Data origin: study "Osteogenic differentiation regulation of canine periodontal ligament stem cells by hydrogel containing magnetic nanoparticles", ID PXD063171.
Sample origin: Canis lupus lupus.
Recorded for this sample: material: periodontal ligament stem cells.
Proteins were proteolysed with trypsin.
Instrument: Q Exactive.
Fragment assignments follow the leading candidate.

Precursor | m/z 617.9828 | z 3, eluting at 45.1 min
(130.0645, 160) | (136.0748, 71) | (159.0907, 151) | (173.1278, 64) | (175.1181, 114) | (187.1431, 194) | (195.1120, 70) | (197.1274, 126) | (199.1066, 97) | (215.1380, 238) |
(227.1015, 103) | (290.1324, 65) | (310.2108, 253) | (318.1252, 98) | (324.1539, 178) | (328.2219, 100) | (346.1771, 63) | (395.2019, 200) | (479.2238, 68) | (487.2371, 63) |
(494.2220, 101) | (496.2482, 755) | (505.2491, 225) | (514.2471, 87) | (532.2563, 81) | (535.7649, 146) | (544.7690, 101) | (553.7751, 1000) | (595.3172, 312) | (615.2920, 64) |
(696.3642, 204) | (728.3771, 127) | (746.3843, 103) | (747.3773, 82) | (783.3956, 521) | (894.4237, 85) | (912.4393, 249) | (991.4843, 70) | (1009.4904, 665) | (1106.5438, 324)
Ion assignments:
y1 +R: 175.1181
y3 +GY: 395.2019
y4 +T: 496.2482
y5 +V: 595.3172
y6 +T: 696.3642
y7 +S: 783.3956
y8 +E: 912.4393
y9 +P: 1009.4904
y9++: 505.2491
y10 +P: 1106.5438
y10++: 553.7751
b2 +IT: 215.1380
b3 +I: 328.2219
b6 +MWT: 746.3843
y4-NH3: 479.2238
y8-H2O: 894.4237
y9-H2O: 991.4843
y10-H2O++: 544.7690
b2-H2O: 197.1274
b3-H2O: 310.2108
b6-H2O: 728.3771
a2: 187.1431
int. PP: 195.1120
int. TP: 199.1066
int. PE: 227.1015
int. MW-CO: 290.1324
int. MW: 318.1252
int. PPE: 324.1539
int. TIM: 346.1771
int. PESTV: 514.2471
int. TIMW: 532.2563
int. PESTVT: 615.2920
imm. Y: 136.0748
imm. W: 159.0907
What it could be:
  ITIMWTPPESTVTGYR (prob. 99%)
Molecular formula: C84H130N20O25S
Bond coverage: 11 of 15
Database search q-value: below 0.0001
Precursor neutral mass: 1850.927 Da
Stretches of unproven order: I1-T2, M4-T6, G14-Y15